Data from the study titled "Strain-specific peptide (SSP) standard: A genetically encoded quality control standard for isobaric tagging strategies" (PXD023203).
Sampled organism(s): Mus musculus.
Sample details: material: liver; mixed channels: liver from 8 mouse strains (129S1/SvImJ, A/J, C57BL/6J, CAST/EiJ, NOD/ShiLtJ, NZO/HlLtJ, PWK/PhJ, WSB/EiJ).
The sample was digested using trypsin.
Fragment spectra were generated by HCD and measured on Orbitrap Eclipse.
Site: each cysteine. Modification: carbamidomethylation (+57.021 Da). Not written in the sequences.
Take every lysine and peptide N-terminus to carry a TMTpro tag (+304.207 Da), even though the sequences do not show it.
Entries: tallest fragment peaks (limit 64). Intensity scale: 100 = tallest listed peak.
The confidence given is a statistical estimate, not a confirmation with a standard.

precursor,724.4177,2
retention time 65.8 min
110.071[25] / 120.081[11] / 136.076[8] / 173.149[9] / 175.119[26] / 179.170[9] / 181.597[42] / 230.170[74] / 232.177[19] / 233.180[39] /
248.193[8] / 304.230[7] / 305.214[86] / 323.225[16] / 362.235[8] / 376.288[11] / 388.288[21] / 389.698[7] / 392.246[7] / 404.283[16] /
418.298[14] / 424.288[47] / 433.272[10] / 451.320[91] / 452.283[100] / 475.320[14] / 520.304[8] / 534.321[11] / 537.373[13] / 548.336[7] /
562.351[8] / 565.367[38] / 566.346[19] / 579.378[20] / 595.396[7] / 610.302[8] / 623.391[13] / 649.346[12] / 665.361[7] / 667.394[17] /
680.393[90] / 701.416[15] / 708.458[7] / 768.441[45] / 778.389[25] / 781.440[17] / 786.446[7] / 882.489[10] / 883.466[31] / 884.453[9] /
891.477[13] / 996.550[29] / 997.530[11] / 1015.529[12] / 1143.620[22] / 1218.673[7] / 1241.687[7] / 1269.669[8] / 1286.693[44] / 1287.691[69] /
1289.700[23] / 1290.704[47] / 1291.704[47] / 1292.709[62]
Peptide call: FIDTTS[Formyl]K (confidence 0.90)
Monoisotopic mass: 1446.8215 Da; Error: -0.5 ppm; Share of listed intensity explained: 41%; Backbone bonds with an ion: 6 of 6; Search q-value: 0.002; Stretches of unproven order: none
Fragment ions: 120.081 = imm F; 305.214 = tag ion; 424.288 = a1; 451.320 = y1; 452.283 = b1; 537.373 = a2; 548.336 = y2-H2O; 565.367 = b2; 566.346 = y2; 667.394 = y3; 680.393 = b3; 768.441 = y4; 781.440 = b4; 882.489 = b5; 883.466 = y5; 996.550 = y6